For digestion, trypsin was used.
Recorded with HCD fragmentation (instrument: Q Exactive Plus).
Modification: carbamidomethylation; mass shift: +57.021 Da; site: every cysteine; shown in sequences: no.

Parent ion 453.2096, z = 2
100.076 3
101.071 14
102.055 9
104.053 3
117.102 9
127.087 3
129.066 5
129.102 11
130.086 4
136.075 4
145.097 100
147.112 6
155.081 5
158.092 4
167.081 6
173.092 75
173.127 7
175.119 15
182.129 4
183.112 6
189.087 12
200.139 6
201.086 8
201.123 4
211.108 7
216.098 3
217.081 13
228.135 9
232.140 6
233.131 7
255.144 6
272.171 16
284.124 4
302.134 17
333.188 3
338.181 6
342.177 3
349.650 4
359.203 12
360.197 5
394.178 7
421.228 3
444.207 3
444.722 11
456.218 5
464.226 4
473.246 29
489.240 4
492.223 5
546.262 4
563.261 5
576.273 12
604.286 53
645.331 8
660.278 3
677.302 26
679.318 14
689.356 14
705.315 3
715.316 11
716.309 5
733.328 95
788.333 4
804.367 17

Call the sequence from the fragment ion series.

The uncharged mass of the precursor at m/z 453.2096 (2+) is 904.405 Da.

y-ion series, C-terminus onward, starting at 19.018 (water plus a proton):
y1 175.119: +156.101 = R
y2 272.171: +97.052 = P
y3 359.203: +87.032 = S
y4 473.246: +114.043 = N
y5 604.286: +131.040 = M
y6 733.328: +129.042 = E
y7 804.367: +71.039 = A
Subtract the last y ion from the whole peptide (MH+): 101.04 = T

Reading from the N-terminal end, the b series starts at a proton (1.007):
b2 173.092: +172.085 = a gap that fits A + T (order open)
b3 302.134: +129.042 = E

Peptide matched to the spectrum: TAEMNSPR, computed mass 904.407 Da.

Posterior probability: 99%
Peak annotations: y1 (175.12), y2 (272.17), y3 (359.20), y4 (473.25), y5 (604.29), y6 (733.33), y7 (804.37), b2 (173.09), b3 (302.13), y1-NH3 (158.09), y2-NH3 (255.14), y3-NH3 (342.18), y4-NH3 (456.22), y6-H2O (715.32), y6-NH3 (716.31), b2-H2O (155.08), b3-H2O (284.12), a2 (145.10), precursor-H2O++ (444.21), int(AE) (201.09), immonium E (102.06), immonium M (104.05)
Probable second peptide in the scan: SELSEGQR, charge 2, m/z 453.22; its peaks: b2 (217.08), y3 (360.20), y4 (489.24), y5 (576.27), y6 (689.36)